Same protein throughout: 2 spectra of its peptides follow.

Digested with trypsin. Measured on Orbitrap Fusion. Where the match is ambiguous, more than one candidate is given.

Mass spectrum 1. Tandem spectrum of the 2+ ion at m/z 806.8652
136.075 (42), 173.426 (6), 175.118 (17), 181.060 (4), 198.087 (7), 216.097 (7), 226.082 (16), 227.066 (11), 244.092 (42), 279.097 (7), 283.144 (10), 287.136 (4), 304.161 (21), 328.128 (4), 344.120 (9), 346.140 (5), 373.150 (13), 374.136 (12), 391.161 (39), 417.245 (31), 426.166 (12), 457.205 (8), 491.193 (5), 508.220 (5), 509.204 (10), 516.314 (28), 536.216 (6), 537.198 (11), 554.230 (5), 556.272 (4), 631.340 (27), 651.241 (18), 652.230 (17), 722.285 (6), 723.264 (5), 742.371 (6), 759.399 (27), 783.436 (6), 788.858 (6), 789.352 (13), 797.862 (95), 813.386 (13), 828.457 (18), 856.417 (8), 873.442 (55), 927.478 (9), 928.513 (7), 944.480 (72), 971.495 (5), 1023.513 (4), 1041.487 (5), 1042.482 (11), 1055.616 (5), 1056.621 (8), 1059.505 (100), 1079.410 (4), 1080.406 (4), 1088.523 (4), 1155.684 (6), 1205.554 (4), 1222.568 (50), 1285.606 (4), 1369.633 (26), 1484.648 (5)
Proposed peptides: {"QDFYDANQDVIER": 0.99}
Annotation:
136.075 42 Imm-Y
173.426 6 unknown
175.118 17 y1
181.060 4 unknown
198.087 7 unknown
216.097 7 a2
226.082 16 b2-H2O
227.066 11 b2-NH3
244.092 42 b2
279.097 7 int. YD
283.144 10 unknown
287.136 4 y2-NH3
304.161 21 y2
328.128 4 unknown
344.120 9 unknown
346.140 5 unknown
373.150 13 b3-H2O
374.136 12 b3-NH3
391.161 39 b3
417.245 31 y3
426.166 12 int. DFY
457.205 8 unknown
491.193 5 unknown
508.220 5 unknown
509.204 10 unknown
516.314 28 y4
536.216 6 b4-H2O
537.198 11 b4-NH3
554.230 5 unknown
556.272 4 unknown
631.340 27 y5
651.241 18 b5-H2O
652.230 17 b5-NH3
722.285 6 unknown
723.264 5 b6-NH3
742.371 6 y6-NH3
759.399 27 y6
783.436 6 unknown
788.858 6 unknown
789.352 13 unknown
797.862 95 p-H2O^2
813.386 13 unknown
828.457 18 unknown
856.417 8 y7-NH3
873.442 55 y7
927.478 9 unknown
928.513 7 unknown
944.480 72 y8
971.495 5 unknown
1023.513 4 unknown
1041.487 5 y9-H2O
1042.482 11 y9-NH3
1055.616 5 unknown
1056.621 8 unknown
1059.505 100 y9
1079.410 4 b9-H2O
1080.406 4 b9-H2O M+1
1088.523 4 unknown
1155.684 6 unknown
1205.554 4 unknown
1222.568 50 y10
1285.606 4 unknown
1369.633 26 y11
1484.648 5 unknown
Probably mixed in: NNDIVKVPLSEVAGR (2+, m/z 805.95): 344.12 is b3, 457.21 is b4, 556.27 is b5, 783.44 is b7, 828.46 is y8, 1055.62 is y10

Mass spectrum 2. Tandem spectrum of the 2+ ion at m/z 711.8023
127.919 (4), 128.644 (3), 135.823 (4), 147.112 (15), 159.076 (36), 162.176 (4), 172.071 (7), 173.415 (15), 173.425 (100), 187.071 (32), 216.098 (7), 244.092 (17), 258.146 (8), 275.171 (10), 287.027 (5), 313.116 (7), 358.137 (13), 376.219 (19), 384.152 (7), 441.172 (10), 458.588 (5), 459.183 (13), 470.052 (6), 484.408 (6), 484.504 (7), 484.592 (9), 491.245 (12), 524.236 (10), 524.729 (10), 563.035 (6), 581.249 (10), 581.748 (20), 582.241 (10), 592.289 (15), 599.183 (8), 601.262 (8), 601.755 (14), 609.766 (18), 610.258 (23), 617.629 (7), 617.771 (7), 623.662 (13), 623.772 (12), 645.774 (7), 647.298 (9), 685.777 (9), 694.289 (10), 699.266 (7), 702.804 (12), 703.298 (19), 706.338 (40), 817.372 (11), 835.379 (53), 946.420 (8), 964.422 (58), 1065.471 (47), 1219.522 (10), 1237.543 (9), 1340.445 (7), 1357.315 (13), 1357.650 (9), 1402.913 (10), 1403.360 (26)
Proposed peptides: {"DAGNTEENTDTQK": 0.99}
Annotation:
127.919 4 unknown
128.644 3 unknown
135.823 4 unknown
147.112 15 y1
159.076 36 a2
162.176 4 unknown
172.071 7 int. GN
173.415 15 unknown
173.425 100 unknown
187.071 32 b2
216.098 7 a3
244.092 17 b3
258.146 8 y2-NH3
275.171 10 y2
287.027 5 unknown
313.116 7 unknown
358.137 13 b4
376.219 19 y3
384.152 7 unknown
441.172 10 b5-H2O
458.588 5 unknown
459.183 13 b5
470.052 6 unknown
484.408 6 unknown
484.504 7 unknown
484.592 9 unknown
491.245 12 y4
524.236 10 y9-H2O^2
524.729 10 y9-NH3^2
563.035 6 unknown
581.249 10 y10-H2O^2
581.748 20 y10-NH3^2
582.241 10 unknown
592.289 15 y5
599.183 8 unknown
601.262 8 unknown
601.755 14 unknown
609.766 18 y11-H2O^2
610.258 23 y11-NH3^2
617.629 7 unknown
617.771 7 unknown
623.662 13 unknown
623.772 12 unknown
645.774 7 y12-NH3^2
647.298 9 unknown
685.777 9 unknown
694.289 10 unknown
699.266 7 b7-H2O
702.804 12 p-H2O^2
703.298 19 p-NH3^2
706.338 40 y6
817.372 11 y7-H2O
835.379 53 y7
946.420 8 y8-H2O
964.422 58 y8
1065.471 47 y9
1219.522 10 unknown
1237.543 9 unknown
1340.445 7 unknown
1357.315 13 unknown
1357.650 9 unknown
1402.913 10 unknown
1403.360 26 unknown

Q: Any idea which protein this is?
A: Sulfonate transport system substrate-binding protein (ABID13_005343, A0A3E2V6S3, Enterocloster citroniae).

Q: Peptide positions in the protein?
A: DAGNTEENTDTQK (56-68), QDFYDANQDVIER (266-278).

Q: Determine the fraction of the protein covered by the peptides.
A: 26 of 358 residues (7%).